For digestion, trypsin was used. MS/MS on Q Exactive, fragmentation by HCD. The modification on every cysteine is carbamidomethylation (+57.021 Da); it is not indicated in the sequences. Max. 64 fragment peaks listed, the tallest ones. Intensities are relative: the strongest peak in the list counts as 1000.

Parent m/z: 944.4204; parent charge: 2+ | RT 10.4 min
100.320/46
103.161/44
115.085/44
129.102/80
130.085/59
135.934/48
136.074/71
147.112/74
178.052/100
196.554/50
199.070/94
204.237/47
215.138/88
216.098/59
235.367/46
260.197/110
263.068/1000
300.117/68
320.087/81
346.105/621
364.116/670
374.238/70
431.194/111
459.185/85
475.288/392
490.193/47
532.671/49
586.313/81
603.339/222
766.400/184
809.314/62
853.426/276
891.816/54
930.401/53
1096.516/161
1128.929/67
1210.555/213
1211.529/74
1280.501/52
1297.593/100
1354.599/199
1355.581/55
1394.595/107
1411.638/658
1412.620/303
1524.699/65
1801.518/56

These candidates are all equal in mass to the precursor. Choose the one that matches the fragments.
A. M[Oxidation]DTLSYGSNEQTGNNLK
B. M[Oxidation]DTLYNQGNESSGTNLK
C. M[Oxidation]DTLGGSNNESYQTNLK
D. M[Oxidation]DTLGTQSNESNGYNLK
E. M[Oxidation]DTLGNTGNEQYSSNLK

Chosen: C (M[Oxidation]DTLGGSNNESYQTNLK).

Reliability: almost certain
Peak assignments:
y1-H2O: 129.102
y1-NH3: 130.085
immonium Y: 136.074
y1: 147.112
b2-CH4SO: 199.070
internal-TL: 215.138
internal-TN: 216.098
y2: 260.197
b2: 263.068
b3-CH4SO: 300.117
b3-H2O: 346.105
b3: 364.116
y3: 374.238
b4-H2O: 459.185
y4: 475.288
y5-NH3: 586.313
y5: 603.339
y6: 766.400
y7: 853.426
y9: 1096.516
y10: 1210.555
y11: 1297.593
y12: 1354.599
y13-NH3: 1394.595
y13: 1411.638
y14: 1524.699